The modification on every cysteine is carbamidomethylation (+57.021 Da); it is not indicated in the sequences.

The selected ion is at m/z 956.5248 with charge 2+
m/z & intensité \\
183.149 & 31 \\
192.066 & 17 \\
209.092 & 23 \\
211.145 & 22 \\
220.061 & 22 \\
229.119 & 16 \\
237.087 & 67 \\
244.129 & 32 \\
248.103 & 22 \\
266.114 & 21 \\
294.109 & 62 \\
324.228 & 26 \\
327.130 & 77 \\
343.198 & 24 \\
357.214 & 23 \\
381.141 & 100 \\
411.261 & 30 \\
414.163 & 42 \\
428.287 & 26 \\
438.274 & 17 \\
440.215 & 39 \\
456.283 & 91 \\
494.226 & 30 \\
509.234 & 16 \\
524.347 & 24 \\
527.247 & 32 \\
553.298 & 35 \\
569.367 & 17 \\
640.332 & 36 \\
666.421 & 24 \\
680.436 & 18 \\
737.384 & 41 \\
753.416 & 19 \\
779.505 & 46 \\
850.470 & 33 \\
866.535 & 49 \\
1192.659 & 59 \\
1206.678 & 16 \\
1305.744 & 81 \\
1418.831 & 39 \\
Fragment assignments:
m/z 237.087: y1 +W(+31.99)
m/z 294.109: y2 +G
m/z 381.141: y3 +S
m/z 494.226: y4 +I
m/z 244.129: b2 +KD
m/z 357.214: b3 +I
m/z 456.283: b4 +V
m/z 666.421: b6 +PI
m/z 779.505: b7 +L
m/z 866.535: b8 +S
m/z 1192.659: b11 +PND
m/z 1305.744: b12 +L
m/z 1418.831: b13 +I
m/z 438.274: b4-H2O
m/z 428.287: a4
m/z 183.149: int(PI-CO)
m/z 211.145: int(PI)
m/z 229.119: int(DI)
m/z 324.228: int(PIL)
m/z 327.130: int(PND)
m/z 411.261: int(PILS)
m/z 414.163: int(SPND)
m/z 440.215: int(PNDL)
m/z 553.298: int(PNDLI)
Top hit: KDIVPILSPNDLIISGW(+31.99) 90%
Modifications: dioxidation on W17 | Formula: C88H142N20O27 | Theoretical neutral mass: 1911.0353 Da | Matched intensity: 74% | Bond coverage: 12 of 16 | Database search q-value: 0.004 | Protein match: Inositol-3-phosphate synthase (inos-1, G5ED01) | Location: 131-147 | Organism: Caenorhabditis elegans | Order not shown by the fragments: K1-D2, P5-I6, P9-D11

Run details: Derived from Caenorhabditis elegans. Recorded for this sample: strain: syp-4::ha(ie29); gfp::cosa-1(meIs8); genotype: HA-tagged SYP-4, GFP-tagged COSA-1; material: meiotic nuclei from germline; time: young adult (48 hours after L1); medium: peptone-enriched nematode growth medium with E. coli OP50; treatment: bait: anti-HA antibody (SYP-4::HA); extract: anti-HA immunoprecipitation, in-gel digestion. The proteins underwent chymotrypsin digestion.